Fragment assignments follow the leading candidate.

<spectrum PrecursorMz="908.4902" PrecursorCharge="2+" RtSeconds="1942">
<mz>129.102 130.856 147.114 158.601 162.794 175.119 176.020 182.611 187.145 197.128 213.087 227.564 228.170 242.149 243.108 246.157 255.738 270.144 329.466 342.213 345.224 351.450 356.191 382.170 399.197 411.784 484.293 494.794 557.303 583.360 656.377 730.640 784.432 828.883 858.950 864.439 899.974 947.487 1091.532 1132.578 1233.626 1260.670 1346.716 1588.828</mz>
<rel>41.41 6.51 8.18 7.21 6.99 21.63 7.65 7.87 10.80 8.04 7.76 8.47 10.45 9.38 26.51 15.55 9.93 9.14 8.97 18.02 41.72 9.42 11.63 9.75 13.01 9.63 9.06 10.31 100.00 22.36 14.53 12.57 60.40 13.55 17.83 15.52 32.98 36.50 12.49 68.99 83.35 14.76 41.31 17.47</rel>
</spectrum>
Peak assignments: 557.303 y5+, 1233.626 y12+, 1132.578 y11+, 784.432 y8+, 345.224 y3+, 1346.716 y13+, 947.487 y9+, 899.974 precursor-NH3++, 243.108 NQ internal, 583.360 b5+, 175.119 y1+, 342.213 b3+, 858.950 y16++, 1588.828 y15+, 246.157 y2+, 656.377 y6+, 356.191 NQL internal, 228.170 b2+, 242.149 QL internal, 197.128 VP internal, 213.087 PD internal
Likeliest peptide: VKNQLTGQYGAVPDVAR, 99%
Modifications: none | Elemental formula: C79H130N24O25 | Calculated monoisotopic mass: 1814.9639 Da | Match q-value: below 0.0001 | From protein: Aconitate hydratase, mitochondrial (LOC103510188, A0A3Q0IZI1) | Organism: Diaphorina citri | Order taken from the database: G7-Q8, G10-A11, P13-D14

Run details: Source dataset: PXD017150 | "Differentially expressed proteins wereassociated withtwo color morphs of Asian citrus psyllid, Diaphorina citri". Material from Diaphorina citri was analysed. The sample was digested using trypsin. Instrument: Q Exactive.